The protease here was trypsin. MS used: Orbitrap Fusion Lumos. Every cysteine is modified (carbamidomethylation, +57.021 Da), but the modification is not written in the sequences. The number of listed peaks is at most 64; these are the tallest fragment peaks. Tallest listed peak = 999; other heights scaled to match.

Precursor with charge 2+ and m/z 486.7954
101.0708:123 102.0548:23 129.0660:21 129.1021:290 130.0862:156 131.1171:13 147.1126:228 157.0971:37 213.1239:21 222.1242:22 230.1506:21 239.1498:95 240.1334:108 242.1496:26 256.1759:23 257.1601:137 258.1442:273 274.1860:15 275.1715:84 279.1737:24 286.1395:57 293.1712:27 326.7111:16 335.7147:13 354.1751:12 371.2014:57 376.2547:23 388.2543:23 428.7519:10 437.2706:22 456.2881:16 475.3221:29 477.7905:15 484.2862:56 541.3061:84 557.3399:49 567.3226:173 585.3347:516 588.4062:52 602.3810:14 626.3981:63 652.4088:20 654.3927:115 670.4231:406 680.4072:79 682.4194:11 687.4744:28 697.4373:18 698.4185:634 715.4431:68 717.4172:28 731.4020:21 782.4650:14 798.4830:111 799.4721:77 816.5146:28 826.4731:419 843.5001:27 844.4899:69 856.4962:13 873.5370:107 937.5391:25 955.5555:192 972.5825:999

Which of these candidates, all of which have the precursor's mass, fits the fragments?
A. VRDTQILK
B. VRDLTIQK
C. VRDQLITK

It's B: VRDLTIQK. Count the b and y ions that match: 6 for A, 12 for B and 6 for C.

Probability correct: 0.99
Matched peaks:
mz,ion
972.5825,precursor
698.4185,b6
585.3347,b5
826.4731,b7
670.4231,a6
129.1021,y1-H2O
258.1442,y2-NH3
147.1126,y1
567.3226,b5-H2O
130.0862,y1-NH3
257.1601,y2-H2O
101.0708,imm(Q)
798.4830,a7
239.1498,b2-NH3
275.1715,y2
680.4072,b6-H2O
371.2014,b3
484.2862,b4
557.3399,a5
717.4172,y6
293.1712,b5²⁺
242.1496,IQ internal
256.1759,b2
388.2543,y3
456.2881,a4
477.7905,precursor-H2O²⁺
602.3810,y5
354.1751,b3-NH3
428.7519,y7-NH3²⁺